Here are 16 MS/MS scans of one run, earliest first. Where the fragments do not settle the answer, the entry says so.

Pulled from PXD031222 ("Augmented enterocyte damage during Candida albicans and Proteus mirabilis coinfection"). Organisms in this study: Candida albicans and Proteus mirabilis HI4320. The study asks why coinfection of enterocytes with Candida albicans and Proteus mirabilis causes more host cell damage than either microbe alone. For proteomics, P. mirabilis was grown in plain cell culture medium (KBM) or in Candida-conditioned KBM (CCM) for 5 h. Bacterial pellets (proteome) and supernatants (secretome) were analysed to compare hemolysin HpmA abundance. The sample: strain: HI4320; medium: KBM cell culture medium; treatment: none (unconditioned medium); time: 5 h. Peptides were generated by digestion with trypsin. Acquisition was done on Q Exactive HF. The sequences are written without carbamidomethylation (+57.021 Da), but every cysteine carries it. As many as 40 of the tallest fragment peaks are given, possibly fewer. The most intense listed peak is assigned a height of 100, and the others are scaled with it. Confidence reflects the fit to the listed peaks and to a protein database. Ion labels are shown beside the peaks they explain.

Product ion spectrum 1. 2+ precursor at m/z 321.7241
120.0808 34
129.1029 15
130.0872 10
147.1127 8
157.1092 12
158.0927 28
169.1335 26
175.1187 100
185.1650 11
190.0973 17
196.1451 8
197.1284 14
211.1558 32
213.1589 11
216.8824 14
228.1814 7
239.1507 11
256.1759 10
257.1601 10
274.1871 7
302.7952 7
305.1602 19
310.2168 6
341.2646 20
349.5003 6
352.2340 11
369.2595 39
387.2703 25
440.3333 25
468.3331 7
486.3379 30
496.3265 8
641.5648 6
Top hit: none found

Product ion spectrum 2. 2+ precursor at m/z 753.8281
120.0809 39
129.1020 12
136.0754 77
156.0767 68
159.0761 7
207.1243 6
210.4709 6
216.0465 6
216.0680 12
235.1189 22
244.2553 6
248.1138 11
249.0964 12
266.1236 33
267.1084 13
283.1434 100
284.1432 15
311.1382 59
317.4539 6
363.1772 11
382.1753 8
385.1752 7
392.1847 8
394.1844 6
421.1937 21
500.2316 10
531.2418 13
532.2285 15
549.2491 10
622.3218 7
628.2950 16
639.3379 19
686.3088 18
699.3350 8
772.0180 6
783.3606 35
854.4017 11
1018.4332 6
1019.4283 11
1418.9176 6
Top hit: no reliable match

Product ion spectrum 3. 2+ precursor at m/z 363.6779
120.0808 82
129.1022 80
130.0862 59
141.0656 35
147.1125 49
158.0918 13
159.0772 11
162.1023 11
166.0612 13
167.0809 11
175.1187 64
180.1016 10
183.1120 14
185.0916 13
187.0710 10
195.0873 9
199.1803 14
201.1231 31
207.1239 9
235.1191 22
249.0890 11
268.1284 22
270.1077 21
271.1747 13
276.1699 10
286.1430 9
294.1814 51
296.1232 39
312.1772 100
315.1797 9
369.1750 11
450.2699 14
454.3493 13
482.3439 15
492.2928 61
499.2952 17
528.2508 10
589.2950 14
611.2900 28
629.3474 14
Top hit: unassigned

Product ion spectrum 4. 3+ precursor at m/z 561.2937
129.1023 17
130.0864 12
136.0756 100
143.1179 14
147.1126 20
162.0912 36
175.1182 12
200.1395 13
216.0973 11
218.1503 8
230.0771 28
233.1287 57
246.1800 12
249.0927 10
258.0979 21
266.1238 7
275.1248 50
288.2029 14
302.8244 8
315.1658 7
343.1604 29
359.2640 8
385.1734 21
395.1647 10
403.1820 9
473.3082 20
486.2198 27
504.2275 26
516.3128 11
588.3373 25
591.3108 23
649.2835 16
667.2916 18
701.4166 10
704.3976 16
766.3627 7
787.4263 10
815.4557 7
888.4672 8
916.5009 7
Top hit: unidentified

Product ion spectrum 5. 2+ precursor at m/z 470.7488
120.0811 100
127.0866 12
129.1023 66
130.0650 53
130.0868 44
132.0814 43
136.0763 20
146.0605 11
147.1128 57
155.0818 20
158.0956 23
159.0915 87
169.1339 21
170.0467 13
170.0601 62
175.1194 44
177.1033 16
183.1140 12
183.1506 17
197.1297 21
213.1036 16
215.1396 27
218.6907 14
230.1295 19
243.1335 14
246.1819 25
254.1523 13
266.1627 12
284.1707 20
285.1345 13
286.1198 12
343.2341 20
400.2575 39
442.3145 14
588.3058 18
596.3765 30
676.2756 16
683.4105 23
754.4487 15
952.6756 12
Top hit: unknown

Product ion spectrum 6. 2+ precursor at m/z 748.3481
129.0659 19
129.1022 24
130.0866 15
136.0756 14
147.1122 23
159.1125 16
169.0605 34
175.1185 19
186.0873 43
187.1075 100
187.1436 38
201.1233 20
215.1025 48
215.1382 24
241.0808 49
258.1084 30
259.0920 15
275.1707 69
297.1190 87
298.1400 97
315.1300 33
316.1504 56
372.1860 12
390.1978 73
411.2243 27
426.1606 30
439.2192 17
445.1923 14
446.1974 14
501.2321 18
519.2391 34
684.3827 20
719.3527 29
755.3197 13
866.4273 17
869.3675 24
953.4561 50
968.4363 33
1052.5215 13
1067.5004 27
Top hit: none found
Some peaks fit a peptide that may have been co-isolated: DVTIVVNSNDYEK, 2+, precursor 748.37. Ions: y1 147.1122, b2 215.1025, b3 316.1504, y3 439.2192, y6 755.3197, y7 869.3675, y8 968.4363, y9 1067.5004

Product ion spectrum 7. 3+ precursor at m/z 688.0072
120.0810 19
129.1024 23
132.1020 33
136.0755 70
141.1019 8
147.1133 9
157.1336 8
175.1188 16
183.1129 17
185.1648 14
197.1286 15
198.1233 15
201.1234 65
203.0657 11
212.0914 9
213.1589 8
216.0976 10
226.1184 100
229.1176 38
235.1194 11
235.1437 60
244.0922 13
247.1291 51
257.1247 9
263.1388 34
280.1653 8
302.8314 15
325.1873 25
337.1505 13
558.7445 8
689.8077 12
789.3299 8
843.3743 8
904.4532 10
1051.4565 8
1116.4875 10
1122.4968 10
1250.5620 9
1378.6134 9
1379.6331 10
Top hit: no peptide assigned

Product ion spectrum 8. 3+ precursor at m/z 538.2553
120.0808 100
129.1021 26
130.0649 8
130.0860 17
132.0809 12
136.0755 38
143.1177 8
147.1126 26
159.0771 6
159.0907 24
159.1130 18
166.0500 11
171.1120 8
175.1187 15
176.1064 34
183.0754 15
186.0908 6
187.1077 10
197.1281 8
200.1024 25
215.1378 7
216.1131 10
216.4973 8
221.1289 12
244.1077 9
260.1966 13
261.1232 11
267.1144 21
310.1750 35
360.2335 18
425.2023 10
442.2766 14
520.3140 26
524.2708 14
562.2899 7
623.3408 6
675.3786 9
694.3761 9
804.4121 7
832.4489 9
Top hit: unknown

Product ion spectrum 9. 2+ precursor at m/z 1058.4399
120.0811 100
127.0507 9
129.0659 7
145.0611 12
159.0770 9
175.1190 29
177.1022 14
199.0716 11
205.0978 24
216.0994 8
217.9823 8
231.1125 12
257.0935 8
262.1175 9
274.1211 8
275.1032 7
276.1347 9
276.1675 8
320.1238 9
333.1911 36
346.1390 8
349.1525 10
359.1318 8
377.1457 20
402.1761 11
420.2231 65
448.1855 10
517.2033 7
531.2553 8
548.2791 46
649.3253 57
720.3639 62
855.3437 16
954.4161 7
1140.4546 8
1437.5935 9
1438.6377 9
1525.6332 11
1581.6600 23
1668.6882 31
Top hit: unknown

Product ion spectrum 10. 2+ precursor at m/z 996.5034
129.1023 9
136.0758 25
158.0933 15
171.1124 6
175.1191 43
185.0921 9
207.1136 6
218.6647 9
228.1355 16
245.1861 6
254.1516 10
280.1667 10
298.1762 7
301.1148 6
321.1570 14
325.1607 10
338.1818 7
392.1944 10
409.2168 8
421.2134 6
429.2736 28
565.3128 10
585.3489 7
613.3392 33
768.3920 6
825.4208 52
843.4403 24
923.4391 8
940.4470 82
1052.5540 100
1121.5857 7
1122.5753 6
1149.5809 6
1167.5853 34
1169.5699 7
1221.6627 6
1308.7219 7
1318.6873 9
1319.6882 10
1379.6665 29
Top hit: not identified

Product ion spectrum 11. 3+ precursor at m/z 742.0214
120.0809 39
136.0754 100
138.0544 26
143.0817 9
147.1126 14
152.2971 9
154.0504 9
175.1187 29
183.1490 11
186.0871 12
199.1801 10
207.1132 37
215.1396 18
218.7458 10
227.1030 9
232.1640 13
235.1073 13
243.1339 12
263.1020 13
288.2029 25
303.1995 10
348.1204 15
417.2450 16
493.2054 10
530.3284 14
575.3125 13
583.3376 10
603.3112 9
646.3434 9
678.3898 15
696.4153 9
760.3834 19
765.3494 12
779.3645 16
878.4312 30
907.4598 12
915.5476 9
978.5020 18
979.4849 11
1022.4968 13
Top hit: unknown

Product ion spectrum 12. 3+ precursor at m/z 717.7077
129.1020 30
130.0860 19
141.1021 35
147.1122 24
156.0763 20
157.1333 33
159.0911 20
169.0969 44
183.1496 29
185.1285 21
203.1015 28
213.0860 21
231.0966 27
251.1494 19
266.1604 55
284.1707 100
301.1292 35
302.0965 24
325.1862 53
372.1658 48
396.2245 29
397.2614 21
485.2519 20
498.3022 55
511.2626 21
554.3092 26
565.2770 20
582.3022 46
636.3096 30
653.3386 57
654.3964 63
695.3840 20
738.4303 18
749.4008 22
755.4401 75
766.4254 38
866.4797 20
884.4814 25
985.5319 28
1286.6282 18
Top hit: no confident match
Some peaks fit a peptide that may have been co-isolated: APINWAIVNGETETGVTLHK, 3+, precursor 717.38. Ions: y1 147.1122, b2 169.0969, y2 284.1707, b4 396.2245, y4 498.3022, b5 582.3022, b6 653.3386, y6 654.3964, y7 755.4401, b7 766.4254, y8 884.4814, y9 985.5319

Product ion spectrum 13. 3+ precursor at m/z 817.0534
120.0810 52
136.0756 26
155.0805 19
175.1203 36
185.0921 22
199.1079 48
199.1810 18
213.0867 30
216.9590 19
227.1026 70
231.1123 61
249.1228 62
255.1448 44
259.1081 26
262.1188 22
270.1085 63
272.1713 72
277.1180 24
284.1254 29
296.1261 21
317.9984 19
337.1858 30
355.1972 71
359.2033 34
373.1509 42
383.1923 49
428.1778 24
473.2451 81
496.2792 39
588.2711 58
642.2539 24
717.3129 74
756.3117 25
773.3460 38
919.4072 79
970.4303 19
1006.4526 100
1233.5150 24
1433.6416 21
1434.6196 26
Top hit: none found

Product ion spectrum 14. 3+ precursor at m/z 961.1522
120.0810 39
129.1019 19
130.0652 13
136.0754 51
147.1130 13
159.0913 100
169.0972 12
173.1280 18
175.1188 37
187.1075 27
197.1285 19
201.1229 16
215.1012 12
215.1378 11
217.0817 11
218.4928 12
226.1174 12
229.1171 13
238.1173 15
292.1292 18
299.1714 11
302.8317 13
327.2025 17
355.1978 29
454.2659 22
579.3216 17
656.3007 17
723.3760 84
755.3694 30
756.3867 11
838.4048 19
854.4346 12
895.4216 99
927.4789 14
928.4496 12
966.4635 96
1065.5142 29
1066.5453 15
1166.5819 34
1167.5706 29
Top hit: unidentified

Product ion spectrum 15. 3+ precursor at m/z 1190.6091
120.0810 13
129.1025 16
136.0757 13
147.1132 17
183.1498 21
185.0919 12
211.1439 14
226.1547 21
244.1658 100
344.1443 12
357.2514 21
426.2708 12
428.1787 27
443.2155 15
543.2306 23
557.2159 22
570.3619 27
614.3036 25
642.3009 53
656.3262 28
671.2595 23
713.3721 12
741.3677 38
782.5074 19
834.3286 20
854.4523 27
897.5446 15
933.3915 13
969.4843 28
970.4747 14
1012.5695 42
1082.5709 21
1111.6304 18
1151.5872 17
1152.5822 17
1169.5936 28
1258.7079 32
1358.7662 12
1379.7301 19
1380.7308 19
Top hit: not identified

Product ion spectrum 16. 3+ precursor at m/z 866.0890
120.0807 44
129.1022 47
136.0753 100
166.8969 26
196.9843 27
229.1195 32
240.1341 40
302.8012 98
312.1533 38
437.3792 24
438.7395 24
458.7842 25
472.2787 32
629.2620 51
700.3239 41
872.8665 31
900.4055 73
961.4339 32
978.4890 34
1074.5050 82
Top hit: no confident match